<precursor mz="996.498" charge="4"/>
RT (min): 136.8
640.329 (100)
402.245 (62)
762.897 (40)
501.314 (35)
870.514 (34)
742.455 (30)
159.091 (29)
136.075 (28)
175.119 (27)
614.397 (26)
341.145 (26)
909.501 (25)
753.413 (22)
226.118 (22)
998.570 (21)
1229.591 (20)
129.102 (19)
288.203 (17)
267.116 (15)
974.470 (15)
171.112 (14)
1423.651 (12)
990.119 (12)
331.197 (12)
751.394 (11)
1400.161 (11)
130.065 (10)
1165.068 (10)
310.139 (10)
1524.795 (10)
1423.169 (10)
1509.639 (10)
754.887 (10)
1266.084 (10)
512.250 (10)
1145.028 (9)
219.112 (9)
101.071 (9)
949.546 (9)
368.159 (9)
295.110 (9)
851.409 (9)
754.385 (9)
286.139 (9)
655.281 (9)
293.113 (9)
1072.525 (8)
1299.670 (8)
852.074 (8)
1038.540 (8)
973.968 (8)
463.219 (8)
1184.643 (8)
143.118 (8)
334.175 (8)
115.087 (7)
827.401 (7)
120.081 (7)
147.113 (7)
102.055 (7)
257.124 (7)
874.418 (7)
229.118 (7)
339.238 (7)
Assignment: VAYEGSDSEKGEGAEPLKVPVWEPQDWQQQLVNIR at M+1 (90%)
PTMs: none; Formula: C177H269N47O58; Monoisotopic mass: 3980.9545 Da; Explained intensity: 59%; Bond coverage: 18 of 34; Organism: Homo sapiens
What each peak is: immonium Q 101.07; immonium E 102.06; immonium Y 136.08; a2 143.12; immonium W 159.09; b2 171.11; y1 175.12; int PQ 226.12; int QQ 257.12; y2 288.20; int YE 293.11; b3 334.18; int PLK 339.24; int PQD 341.15; y3 402.25; b4 463.22; y4 501.31; int PVWE 512.25; y5 614.40; b13(2+) 655.28; y6 742.46; y12-17(2+) 754.39; y12-17(2+)+i 754.89; y12(2+) 762.90; y7 870.51; b19(2+) 973.97; b19(2+)+i 974.47; y8 998.57; b22(2+) 1165.07; y9 1184.64; b23(2+) 1229.59; y10 1299.67; b15 1509.64; y12 1524.80

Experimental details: Material from Homo sapiens was analysed. Conditions of this sample: method: strong cation exchange fractionation; extract: strong cation exchange peptide fraction; fraction: SCX fraction 5. Cleavage enzyme: trypsin. Note that fragmentation was by HCD.